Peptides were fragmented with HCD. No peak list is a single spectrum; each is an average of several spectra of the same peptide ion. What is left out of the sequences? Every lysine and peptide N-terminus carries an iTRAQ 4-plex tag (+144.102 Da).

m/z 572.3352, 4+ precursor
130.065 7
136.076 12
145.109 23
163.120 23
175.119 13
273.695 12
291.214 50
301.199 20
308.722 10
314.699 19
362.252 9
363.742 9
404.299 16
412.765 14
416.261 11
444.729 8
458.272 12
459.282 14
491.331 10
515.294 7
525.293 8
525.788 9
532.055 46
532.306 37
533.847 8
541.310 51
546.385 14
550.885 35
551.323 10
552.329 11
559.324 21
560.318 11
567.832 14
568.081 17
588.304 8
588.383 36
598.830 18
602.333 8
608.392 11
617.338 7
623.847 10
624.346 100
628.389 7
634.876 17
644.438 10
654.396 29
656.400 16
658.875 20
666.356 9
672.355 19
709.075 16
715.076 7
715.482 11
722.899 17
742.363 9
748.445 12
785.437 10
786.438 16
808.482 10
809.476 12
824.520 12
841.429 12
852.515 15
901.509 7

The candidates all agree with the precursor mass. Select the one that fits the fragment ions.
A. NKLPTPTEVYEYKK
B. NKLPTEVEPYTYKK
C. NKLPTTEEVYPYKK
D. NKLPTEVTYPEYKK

Answer: A
Tally of matched b and y ions: 7 for A, 4 for B, 5 for C and 4 for D.

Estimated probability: 99%
Assigned peaks: {"136.076": "Imm-Y", "145.109": "cleaved tag", "273.695": "y(2)-NH3++", "291.214": "y(1)", "363.742": "y(3)++", "412.765": "b(5)-H2O++", "546.385": "y(2)-NH3", "559.324": "y(6)++", "567.832": "precursor-H2O++++", "568.081": "precursor-NH3++++", "623.847": "y(7)++", "634.876": "b(9)++", "644.438": "b(3)", "722.899": "y(9)++", "824.520": "b(5)-H2O"}